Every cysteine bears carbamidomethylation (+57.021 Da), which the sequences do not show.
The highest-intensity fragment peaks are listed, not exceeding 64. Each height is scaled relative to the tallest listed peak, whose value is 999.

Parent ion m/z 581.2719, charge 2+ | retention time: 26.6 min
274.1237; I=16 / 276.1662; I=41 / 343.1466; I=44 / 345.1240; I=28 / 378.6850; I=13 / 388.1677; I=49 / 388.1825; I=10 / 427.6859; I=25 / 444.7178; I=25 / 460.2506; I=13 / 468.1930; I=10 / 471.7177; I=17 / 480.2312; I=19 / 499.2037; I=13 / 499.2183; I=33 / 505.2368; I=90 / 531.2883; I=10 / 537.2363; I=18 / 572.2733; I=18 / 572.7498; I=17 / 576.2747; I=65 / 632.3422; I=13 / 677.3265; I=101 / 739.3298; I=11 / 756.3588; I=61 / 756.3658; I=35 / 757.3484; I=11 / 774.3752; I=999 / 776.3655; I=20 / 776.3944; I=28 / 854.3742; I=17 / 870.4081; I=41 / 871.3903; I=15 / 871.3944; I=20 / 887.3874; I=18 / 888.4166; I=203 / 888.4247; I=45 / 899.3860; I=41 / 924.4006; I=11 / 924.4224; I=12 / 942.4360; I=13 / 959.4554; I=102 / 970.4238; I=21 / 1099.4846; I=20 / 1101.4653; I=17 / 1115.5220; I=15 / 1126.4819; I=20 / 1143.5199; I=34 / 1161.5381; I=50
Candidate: AMANPTANDTR
Assignment confidence: secure
PTMs: none; Chemical formula: C45H76N16O18S; Calculated monoisotopic mass: 1160.5244 Da; Precursor mass error: +4.2 ppm; Explained intensity: 78%; Bonds covered: 7 of 10; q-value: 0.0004; Measured neutral mass: 1160.529 Da
What each peak is:
* 276.1662 = y2 +TR
* 505.2368 = y4 +ND
* 576.2747 = y5 +A
* 677.3265 = y6 +T
* 774.3752 = y7 +P
* 888.4166 = y8 +N
* 444.7178 = y8^2
* 959.4554 = y9 +A
* 480.2312 = y9^2
* 274.1237 = b3 +AMA
* 388.1677 = b4 +N
* 756.3658 = y7-18
* 757.3484 = y7-17
* 378.6850 = y7-18^2
* 870.4081 = y8-18
* 871.3903 = y8-17
* 942.4360 = y9-17
* 471.7177 = y9-17^2
* 537.2363 = y10-17^2
* 468.1930 = b5-17
* 572.2733 = parent-18^2
* 572.7498 = parent-17^2
* 1161.5381 = parent
* 499.2183 = int PTAND

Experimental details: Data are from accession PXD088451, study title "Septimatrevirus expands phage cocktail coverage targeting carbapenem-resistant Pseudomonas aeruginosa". The sample was digested using trypsin. What were the spectra measured on? timsTOF HT.